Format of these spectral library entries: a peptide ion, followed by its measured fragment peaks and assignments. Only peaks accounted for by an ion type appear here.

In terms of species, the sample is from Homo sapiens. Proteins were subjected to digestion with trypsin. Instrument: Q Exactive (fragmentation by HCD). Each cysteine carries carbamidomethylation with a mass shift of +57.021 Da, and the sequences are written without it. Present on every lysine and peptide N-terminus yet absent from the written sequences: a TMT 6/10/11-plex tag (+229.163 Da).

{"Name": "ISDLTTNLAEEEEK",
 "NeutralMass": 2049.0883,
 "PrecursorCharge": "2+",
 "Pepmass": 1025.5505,
 "mz": [230.170,315.259,343.254,376.275,430.287,487.308,505.318,527.301,545.313,630.400,634.360,658.396,731.449,741.436,745.390,759.444,763.402,842.483,860.492,874.434,892.444,946.537,956.524,963.481,974.535,1016.542,1017.042,1076.565,1087.619,1158.655,1190.613,1287.700,1291.655,1392.701,1416.730,1505.791,1545.784,1546.781,1674.825,1707.848],
 "abundance": [1.00,0.23,0.30,0.32,0.09,0.02,0.18,0.04,0.81,0.03,0.16,0.16,0.04,0.04,0.04,0.16,0.14,0.04,0.07,0.04,0.13,0.03,0.03,0.20,0.18,0.05,0.08,0.06,0.13,0.07,0.07,0.07,0.09,0.09,0.04,0.10,0.03,0.03,0.02,0.09],
 "assignment": ["intact tag","a1","b1","y1","b2","y2-18","y2","b3-18","b3","a4","y3","b4","a5","b5-18","y4-18","b5","y4","b6-18","b6","y5-18","y5","a7","b7-18","y6","b7","parent-18^2","parent-17^2","y7","b8","b9","y8","b10","y9","y10","b11","y11","b12","b12 iso1","b13","y13"]}
P(correct): 0.99

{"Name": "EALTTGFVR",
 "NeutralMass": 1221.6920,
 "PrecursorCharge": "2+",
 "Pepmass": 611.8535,
 "mz": [120.081,158.092,175.119,230.170,257.161,331.218,359.212,430.250,543.334,579.328,602.849,644.381,745.428,784.440,802.450,864.492,921.527,949.520],
 "abundance": [0.24,0.08,0.34,1.00,0.04,0.14,0.12,0.14,0.14,0.08,0.08,0.10,0.04,0.09,0.20,0.15,0.09,0.09],
 "assignment": ["immonium F","y1-17","y1","intact tag","y2-17","a1","b1","b2","b3","y5","parent-18^2","b4","b5","b6-18","b6","y8","a7","b7"]}
P(correct): 0.99

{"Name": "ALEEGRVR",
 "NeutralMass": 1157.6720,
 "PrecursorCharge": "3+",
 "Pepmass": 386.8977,
 "mz": [158.092,175.119,214.130,230.170,244.158,273.212,274.187,299.675,301.207,308.680,413.262,414.292,429.744,443.252,470.284,487.309,515.338,543.335,599.326,672.378,728.368,841.453],
 "abundance": [0.13,0.51,0.05,1.00,0.81,0.21,0.25,0.05,0.62,0.25,0.04,0.55,0.18,0.12,0.40,0.04,0.14,0.42,0.24,0.17,0.13,0.05],
 "assignment": ["y1-17","y1","internal GR","intact tag","y4^2","a1","y2","y5-18^2","b1","y5^2","y3-17","b2","y7^2","b6^2","y4-17","y4","a3","b3","y5-17","b4","y6-17","y7-17"]}
P(correct): 0.98

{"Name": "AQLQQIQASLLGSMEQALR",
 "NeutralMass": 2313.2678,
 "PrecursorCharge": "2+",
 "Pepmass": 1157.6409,
 "mz": [158.092,175.119,230.171,242.150,271.177,273.213,288.203,301.208,359.240,370.209,401.272,429.266,487.300,514.356,542.351,616.342,642.413,670.409,747.384,770.473,798.469,834.415,883.560,891.437,911.553,1004.522,1039.610,1110.647,1117.610,1149.130,1179.671,1197.690,1204.639,1275.675,1310.767,1386.719,1403.733,1423.846,1516.817,1627.848,1644.873,1755.913,1772.930,1886.014,1997.064,2014.074,2015.083],
 "abundance": [0.05,0.31,0.63,0.07,0.05,0.22,0.04,0.49,0.04,0.07,0.17,1.00,0.26,0.22,0.42,0.05,0.10,0.53,0.05,0.16,0.65,0.05,0.08,0.28,0.31,0.13,0.24,0.13,0.10,0.21,0.06,0.10,0.17,0.24,0.07,0.09,0.37,0.06,0.23,0.11,0.18,0.10,0.18,0.13,0.04,0.05,0.07],
 "assignment": ["y1-17","y1","intact tag","internal QL","y2-17","a1","y2","b1","y3","internal QLQ","a2","b2","y4","a3","b3","y5","a4","b4","y6","a5","b5","y7","a6","y8","b6","y9","b7","b8","y10","parent-17^2","b9-18","b9","y11","y12","b10","y13-17","y13","b11","y14","y15-17","y15","y16-17","y16","y17","y18-17","y18","y18 iso1"]}
P(correct): 0.99